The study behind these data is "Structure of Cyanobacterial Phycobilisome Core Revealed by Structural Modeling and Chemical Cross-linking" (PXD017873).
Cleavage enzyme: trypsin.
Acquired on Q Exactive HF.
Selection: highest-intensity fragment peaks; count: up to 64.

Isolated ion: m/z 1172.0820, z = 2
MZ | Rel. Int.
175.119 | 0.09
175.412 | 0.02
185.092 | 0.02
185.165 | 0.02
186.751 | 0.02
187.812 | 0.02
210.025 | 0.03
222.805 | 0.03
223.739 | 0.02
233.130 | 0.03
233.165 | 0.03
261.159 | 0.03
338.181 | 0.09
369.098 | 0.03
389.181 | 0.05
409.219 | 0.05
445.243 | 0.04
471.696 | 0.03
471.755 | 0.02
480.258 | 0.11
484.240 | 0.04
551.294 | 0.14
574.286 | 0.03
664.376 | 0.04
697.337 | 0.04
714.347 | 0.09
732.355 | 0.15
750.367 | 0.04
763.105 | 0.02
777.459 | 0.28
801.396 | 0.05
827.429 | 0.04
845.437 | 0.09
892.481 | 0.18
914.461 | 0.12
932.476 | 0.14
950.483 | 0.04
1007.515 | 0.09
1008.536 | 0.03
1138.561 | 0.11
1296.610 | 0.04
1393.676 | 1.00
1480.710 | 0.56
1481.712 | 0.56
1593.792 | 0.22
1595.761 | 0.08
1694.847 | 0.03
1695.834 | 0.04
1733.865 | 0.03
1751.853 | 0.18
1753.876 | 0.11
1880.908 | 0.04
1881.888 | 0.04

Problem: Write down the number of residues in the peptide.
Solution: It contains 22 residues.

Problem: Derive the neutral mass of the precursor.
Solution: Result 2342.149 Da; calc: (m/z − 1.00728) × 2.

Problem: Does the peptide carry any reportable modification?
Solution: Yes, it bears deamidation on N15.

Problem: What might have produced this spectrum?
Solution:
- IFTTEGTLSPSAMDN[Deamidated]LIAAAYR (prob. 0.99)

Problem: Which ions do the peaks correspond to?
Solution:
m/z 175.119: y1
m/z 338.181: y2
m/z 409.219: y3
m/z 480.258: y4
m/z 551.294: y5
m/z 664.376: y6
m/z 777.459: y7
m/z 892.481: y8
m/z 1007.515: y9
m/z 1138.561: y10
m/z 1296.610: y12
m/z 1393.676: y13
m/z 697.337: y13^2+
m/z 1480.710: y14
m/z 1593.792: y15
m/z 1694.847: y16
m/z 1751.853: y17
m/z 1880.908: y18
m/z 261.159: b2
m/z 750.367: b7
m/z 950.483: b9
m/z 1733.865: y17-H2O
m/z 445.243: b4-H2O
m/z 574.286: b5-H2O
m/z 732.355: b7-H2O
m/z 845.437: b8-H2O
m/z 932.476: b9-H2O
m/z 233.165: a2
m/z 185.092: SP internal
m/z 1481.712: y14 M+1

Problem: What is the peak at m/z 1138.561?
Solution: Identity of m/z 1138.561: y10 - the last 10 residues (MDNLIAAAYR), charge 1+.

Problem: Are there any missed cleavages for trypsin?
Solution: The peptide contains none.

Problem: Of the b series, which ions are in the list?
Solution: b2, b7 and b9.